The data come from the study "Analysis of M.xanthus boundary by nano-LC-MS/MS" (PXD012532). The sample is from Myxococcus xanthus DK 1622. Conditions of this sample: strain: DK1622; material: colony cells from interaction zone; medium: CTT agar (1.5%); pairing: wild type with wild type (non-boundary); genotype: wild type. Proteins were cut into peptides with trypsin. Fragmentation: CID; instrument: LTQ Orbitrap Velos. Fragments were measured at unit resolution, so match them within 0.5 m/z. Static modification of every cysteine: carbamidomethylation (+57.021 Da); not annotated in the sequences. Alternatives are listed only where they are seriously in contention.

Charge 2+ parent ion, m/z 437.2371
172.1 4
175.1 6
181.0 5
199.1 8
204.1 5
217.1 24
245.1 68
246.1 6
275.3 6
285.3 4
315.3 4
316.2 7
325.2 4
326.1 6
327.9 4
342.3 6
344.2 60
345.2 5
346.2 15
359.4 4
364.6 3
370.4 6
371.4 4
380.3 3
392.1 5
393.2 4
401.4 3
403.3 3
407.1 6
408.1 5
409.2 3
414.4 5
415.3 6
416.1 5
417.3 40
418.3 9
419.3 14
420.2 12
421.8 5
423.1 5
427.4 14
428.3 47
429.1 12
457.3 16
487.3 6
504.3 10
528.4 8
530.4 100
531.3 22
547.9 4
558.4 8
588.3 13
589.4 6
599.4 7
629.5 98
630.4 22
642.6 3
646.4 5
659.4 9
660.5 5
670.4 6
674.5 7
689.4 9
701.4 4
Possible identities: {"DEVLAAAGK": "near certain, 99%"}
Molecular formula: C37H64N10O14 | Calculated mass: 872.4603 Da | Matched intensity: 68% | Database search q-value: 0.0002 | Protein: Lipoprotein (MXAN_0659, Q1DEJ6) | Precursor neutral mass: 872.460 Da | Order taken from the database: D1-E2, G8-K9
Fragment matches:
172.1 4 ?
175.1 6 ?
181.0 5 ?
199.1 8 ?
204.1 5 y2
217.1 24 a2
245.1 68 b2
246.1 6 ?
275.3 6 y3
285.3 4 ?
315.3 4 ?
316.2 7 a3
325.2 4 ?
326.1 6 b3-H2O
327.9 4 ?
342.3 6 ?
344.2 60 b3
345.2 5 ?
346.2 15 y4
359.4 4 ?
364.6 3 ?
370.4 6 ?
371.4 4 ?
380.3 3 ?
392.1 5 ?
393.2 4 ?
401.4 3 ?
403.3 3 ?
407.1 6 ?
408.1 5 ?
409.2 3 ?
414.4 5 ?
415.3 6 ?
416.1 5 ?
417.3 40 y5
418.3 9 y5 isotope
419.3 14 ?
420.2 12 ?
421.8 5 ?
423.1 5 ?
427.4 14 ?
428.3 47 prec-H2O++
429.1 12 ?
457.3 16 b4
487.3 6 ?
504.3 10 ?
528.4 8 b5
530.4 100 y6
531.3 22 y6 isotope
547.9 4 ?
558.4 8 ?
588.3 13 ?
589.4 6 ?
599.4 7 b6
629.5 98 y7
630.4 22 y7 isotope
642.6 3 ?
646.4 5 ?
659.4 9 ?
660.5 5 ?
670.4 6 b7
674.5 7 ?
689.4 9 ?
701.4 4 ?